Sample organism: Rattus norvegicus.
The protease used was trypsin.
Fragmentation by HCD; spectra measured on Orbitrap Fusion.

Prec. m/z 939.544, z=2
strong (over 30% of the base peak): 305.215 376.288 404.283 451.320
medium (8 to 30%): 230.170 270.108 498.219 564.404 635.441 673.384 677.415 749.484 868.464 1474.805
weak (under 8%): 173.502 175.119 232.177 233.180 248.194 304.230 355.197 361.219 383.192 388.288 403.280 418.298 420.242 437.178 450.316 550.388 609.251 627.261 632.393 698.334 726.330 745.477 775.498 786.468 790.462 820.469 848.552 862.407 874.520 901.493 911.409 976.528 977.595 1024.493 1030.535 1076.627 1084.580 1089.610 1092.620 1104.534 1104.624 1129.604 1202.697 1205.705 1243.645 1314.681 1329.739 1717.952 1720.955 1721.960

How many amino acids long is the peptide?
The peptide is 12 residues long.

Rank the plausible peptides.
1) (tmtpro)-VPGDIDEVNALK(tmtpro) (99%)

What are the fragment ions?
451.320 y1; 564.404 y2; 635.441 y3; 749.484 y4; 848.552 y5; 977.595 y6; 1092.620 y7; 1205.705 y8; 1474.805 y11; 404.283 b1; 673.384 b4; 786.468 b5; 901.493 b6; 1030.535 b7; 1129.604 b8; 1243.645 b9; 1314.681 b10; 376.288 a1; 270.108 internal-PGD; 383.192 internal-PGDI; 498.219 internal-PGDID; 627.261 internal-PGDIDE; 305.215 whole tag

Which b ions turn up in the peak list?
b1, b4, b5, b6, b7, b8, b9 and b10.

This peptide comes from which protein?
Rho GTPase-activating protein 39 (Arhgap39, A6HSD4), residues 959 to 970.

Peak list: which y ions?
y1, y2, y3, y4, y5, y6, y7, y8 and y11.

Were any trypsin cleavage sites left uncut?
No, none.